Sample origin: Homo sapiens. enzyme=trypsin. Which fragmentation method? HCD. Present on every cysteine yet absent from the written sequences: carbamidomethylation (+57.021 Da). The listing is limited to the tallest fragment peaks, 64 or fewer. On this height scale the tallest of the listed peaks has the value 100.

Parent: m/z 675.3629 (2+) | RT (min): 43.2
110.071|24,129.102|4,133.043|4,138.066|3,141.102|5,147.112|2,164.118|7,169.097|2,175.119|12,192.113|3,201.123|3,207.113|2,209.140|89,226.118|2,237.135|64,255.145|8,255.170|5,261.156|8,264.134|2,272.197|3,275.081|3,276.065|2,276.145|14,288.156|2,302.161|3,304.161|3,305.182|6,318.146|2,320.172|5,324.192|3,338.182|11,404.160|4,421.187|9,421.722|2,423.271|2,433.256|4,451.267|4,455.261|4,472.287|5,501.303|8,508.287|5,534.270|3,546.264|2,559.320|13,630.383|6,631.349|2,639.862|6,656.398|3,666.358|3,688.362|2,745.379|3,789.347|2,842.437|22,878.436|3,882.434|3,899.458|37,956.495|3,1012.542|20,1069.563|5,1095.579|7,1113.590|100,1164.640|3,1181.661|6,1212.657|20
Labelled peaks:
175.12  y1
472.29  y4
559.32  y5
688.36  y6
745.38  y7
842.44  y8
421.72  y8 2+
899.46  y9
1012.54  y10
1113.59  y11
1212.66  y12
237.14  b2
338.18  b3
451.27  b4
508.29  b5
878.44  b9
455.26  y4-NH3
882.43  y9-NH3
1095.58  y11-H2O
320.17  b3-H2O
433.26  b4-H2O
209.14  a2
423.27  a4
666.36  prec-H2O 2+
201.12  internal VT
110.07  imm(H)
Plausible peptides:
  HVTLGPGQ[Deamidated]SPLSR, 99%
Modified residues: deamidation on Q8; Formula: C58H96N18O19; Calculated monoisotopic mass: 1348.7099 Da; Taxon: Homo sapiens; Neutral mass: 1348.711 Da; Order taken from the database: P10-S12